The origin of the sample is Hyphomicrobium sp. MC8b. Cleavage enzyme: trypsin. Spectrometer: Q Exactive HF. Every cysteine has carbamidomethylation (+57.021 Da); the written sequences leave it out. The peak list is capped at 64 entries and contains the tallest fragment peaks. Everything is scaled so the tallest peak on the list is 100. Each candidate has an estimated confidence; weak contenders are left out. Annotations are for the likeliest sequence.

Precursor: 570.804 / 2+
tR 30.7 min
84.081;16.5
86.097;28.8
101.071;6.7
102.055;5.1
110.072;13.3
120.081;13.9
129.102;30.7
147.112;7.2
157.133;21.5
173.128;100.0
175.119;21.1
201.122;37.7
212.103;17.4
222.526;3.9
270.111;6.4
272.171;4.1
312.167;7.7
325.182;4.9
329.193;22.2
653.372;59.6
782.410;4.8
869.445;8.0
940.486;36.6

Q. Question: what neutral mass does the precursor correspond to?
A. It comes to 1139.593 Da, via (m/z − 1.00728) × 2.

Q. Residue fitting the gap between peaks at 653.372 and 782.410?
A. Between the peaks lies a gap of 129.038, matching glutamate (E), for which the residue mass is 129.043.

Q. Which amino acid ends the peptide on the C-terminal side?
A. That is arginine (R).

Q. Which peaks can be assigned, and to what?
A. 175.119 y_1 +R, 329.193 y_3 +PG, 653.372 y_6 +PNI, 782.410 y_7 +E, 869.445 y_8 +S, 940.486 y_9 +A, 201.122 b_2 +TV, 312.167 y_3-NH3, 173.128 a_2, 212.103 int. PN, 86.097 imm(L/I), 102.055 imm(E)

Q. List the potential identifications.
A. TVASEPNIPGR (prob. 0.99)

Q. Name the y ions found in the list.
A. y1, y3, y6, y7, y8 and y9.

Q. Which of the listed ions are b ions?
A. b2.

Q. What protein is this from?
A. NitT/TauT family transport system substrate-binding protein (SAMN04488557_0179, A0A1I7MTV8, Hyphomicrobium facile), residues 137 to 147.